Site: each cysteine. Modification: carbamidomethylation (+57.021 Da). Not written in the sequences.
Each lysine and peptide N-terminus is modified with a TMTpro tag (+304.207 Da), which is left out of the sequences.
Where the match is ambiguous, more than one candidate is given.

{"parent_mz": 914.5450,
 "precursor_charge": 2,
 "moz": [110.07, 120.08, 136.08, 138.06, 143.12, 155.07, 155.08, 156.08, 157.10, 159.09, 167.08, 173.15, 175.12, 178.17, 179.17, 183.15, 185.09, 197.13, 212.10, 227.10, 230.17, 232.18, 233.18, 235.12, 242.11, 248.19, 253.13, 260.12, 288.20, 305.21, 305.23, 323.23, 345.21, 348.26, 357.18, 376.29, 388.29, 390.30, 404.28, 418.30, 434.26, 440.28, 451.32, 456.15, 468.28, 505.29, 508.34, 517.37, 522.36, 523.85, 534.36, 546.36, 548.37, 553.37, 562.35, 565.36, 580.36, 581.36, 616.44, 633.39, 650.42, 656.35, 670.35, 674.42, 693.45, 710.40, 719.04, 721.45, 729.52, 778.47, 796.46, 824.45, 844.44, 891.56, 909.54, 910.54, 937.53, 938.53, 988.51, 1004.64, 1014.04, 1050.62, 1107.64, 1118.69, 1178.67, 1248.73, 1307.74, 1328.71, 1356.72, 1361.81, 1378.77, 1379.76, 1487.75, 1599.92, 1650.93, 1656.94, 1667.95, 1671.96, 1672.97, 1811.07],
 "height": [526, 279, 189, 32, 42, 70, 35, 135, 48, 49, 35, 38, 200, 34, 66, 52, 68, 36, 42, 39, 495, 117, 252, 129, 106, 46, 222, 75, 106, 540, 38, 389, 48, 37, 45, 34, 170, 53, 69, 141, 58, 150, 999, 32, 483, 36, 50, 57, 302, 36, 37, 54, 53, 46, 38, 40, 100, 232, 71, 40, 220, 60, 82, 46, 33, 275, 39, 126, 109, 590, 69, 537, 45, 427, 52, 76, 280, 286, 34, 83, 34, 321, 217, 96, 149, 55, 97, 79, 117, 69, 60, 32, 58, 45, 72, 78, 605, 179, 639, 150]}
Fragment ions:
m/z 451.32: y_1 +K
m/z 522.36: y_2 +A
m/z 650.42: y_3 +Q
m/z 721.45: y_4 +A
m/z 778.47: y_5 +G
m/z 891.56: y_6 +L
m/z 1004.64: y_7 +I
m/z 1118.69: y_8 +N
m/z 468.28: b_1 +Y
m/z 581.36: b_2 +L
m/z 710.40: b_3 +E
m/z 824.45: b_4 +N
m/z 937.53: b_5 +I
m/z 1050.62: b_6 +L
m/z 1107.64: b_7 +G
m/z 1178.67: b_8 +A
m/z 633.39: y_3-NH3
m/z 440.28: a_1
m/z 553.37: a_2
m/z 796.46: a_4
m/z 909.54: a_5
m/z 357.18: LEN internal
m/z 136.08: Imm-Y
m/z 305.21: whole tag
m/z 938.53: b_5 isotope
Sequence: YLENILGAQAK, near certain
Error: +0.2 ppm
Share of listed intensity explained: 46%
Bond coverage: 10 of 10
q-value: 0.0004
Residues the ladder does not order: none

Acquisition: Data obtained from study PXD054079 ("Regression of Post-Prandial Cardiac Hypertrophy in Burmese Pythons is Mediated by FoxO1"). Derived from Python bivittatus. Protease used: trypsin. Acquisition was done on Q Exactive HF-X. Fragment m/z values are singly charged equivalents where a charge could be assigned, and as recorded otherwise.